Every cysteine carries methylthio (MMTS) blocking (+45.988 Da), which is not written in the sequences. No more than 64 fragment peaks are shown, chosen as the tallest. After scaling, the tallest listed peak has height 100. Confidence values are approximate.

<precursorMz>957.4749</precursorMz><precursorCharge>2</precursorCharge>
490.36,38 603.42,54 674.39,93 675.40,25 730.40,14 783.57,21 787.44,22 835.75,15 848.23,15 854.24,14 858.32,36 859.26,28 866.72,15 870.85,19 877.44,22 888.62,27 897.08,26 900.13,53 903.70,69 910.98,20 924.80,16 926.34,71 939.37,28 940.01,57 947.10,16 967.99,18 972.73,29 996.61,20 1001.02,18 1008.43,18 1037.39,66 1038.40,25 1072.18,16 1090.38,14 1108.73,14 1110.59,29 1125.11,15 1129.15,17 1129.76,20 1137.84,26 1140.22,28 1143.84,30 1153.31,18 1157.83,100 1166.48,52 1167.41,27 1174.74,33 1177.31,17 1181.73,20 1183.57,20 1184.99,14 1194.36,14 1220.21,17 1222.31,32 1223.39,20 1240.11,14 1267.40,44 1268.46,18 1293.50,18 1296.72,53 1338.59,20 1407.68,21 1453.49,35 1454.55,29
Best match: LFTVDATECTIALSEVR
Certainty: almost certain, 99%
Close rivals: none in contention
Calculated mass: 1912.9274 Da | Mass error: +4.1 ppm | Explained intensity: 35% | Cleavages seen: 10 of 16 | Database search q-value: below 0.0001 | From protein: Uncharacterized protein (BEMITA_LOCUS430, A0A9P0G1D4) | Location: 26-42 | Species: Bemisia tabaci | Observed mass: 1912.935 Da
Labelled peaks:
490.36,38(y4) 603.42,54(y5) 674.39,93(y6) 675.40,25(y6 iso1) 730.40,14(b7-18) 783.57,21(unassigned) 787.44,22(y7) 835.75,15(unassigned) 848.23,15(unassigned) 854.24,14(unassigned) 858.32,36(unassigned) 859.26,28(unassigned) 866.72,15(unassigned) 870.85,19(unassigned) 877.44,22(b8) 888.62,27(y8) 897.08,26(unassigned) 900.13,53(unassigned) 903.70,69(unassigned) 910.98,20(unassigned) 924.80,16(unassigned) 926.34,71(unassigned) 939.37,28(unassigned) 940.01,57(unassigned) 947.10,16(unassigned) 967.99,18(unassigned) 972.73,29(unassigned) 996.61,20(unassigned) 1001.02,18(unassigned) 1008.43,18(b9-18) 1037.39,66(y9) 1038.40,25(y9 iso1) 1072.18,16(unassigned) 1090.38,14(unassigned) 1108.73,14(unassigned) 1110.59,29(unassigned) 1125.11,15(unassigned) 1129.15,17(unassigned) 1129.76,20(unassigned) 1137.84,26(unassigned) 1140.22,28(unassigned) 1143.84,30(unassigned) 1153.31,18(unassigned) 1157.83,100(unassigned) 1166.48,52(y10) 1167.41,27(y10 iso1) 1174.74,33(unassigned) 1177.31,17(unassigned) 1181.73,20(unassigned) 1183.57,20(unassigned) 1184.99,14(unassigned) 1194.36,14(unassigned) 1220.21,17(unassigned) 1222.31,32(unassigned) 1223.39,20(unassigned) 1240.11,14(unassigned) 1267.40,44(y11) 1268.46,18(y11 iso1) 1293.50,18(b12-18) 1296.72,53(unassigned) 1338.59,20(y12) 1407.68,21(unassigned) 1453.49,35(y13) 1454.55,29(y13 iso1)

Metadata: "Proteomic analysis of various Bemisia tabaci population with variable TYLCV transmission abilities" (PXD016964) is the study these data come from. Species of origin: Bemisia tabaci. The protein sample was treated with trypsin for digestion. The instrument in this experiment was LTQ Orbitrap Velos. Fragment masses are of low resolution, good to about 0.5 m/z.